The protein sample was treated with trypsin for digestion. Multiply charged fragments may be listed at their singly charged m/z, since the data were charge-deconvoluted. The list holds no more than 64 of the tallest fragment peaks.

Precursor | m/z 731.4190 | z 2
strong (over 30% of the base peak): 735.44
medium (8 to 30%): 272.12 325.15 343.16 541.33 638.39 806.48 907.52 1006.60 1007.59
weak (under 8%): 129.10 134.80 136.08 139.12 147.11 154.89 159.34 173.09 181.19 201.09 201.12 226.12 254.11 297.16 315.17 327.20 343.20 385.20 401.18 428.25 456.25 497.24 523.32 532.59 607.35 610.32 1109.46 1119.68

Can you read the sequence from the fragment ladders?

The precursor, m/z 731.4190 with charge state 2+, has neutral mass 1460.823 Da.

The y ladder begins at 19.018 (water plus a proton) and is read from the C-terminus:
y1 147.11: +128.09 = K
y(n) 541.33: +394.22 = an unread stretch
y(n) 638.39: +97.06 = P
y(n) 735.44: +97.05 = P
y(n) 806.48: +71.04 = A
y(n) 907.52: +101.04 = T
y(n) 1006.60: +99.08 = V
y(n) 1119.68: +113.08 = L/I
MH+ - last y ion: 342.15 = an unread stretch

b series, N-terminal end first, starting from the mass of a proton (1.007):
b2 201.09: +200.08 = tentatively A + E, order unknown
b3 272.12: +71.03 = A
b4 343.16: +71.04 = A
b5 456.25: +113.09 = L/I

Combined: (200.08 Da)AALVTAPP(394.22 Da)K. These steps give only the mass of each gap. Any L could be I.

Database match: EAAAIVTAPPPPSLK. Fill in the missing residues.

200.08 = EA (calculated 200.080)
394.22 = PPSL (calculated 394.222)
The whole peptide comes to 1460.824 Da, against 1460.823 measured.

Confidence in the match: 99%
Peaks accounted for:
  129.10 y1-H2O
  147.11 y1
  173.09 a2
  201.09 b2
  201.12 int VT
  254.11 b3-H2O
  272.12 b3
  315.17 a4
  325.15 b4-H2O
  327.20 int AAAI
  343.16 b4
  456.25 b5
  523.32 y5-H2O
  541.33 y5
  638.39 y6
  735.44 y7
  806.48 y8
  907.52 y9
  1006.60 y10
  1119.68 y11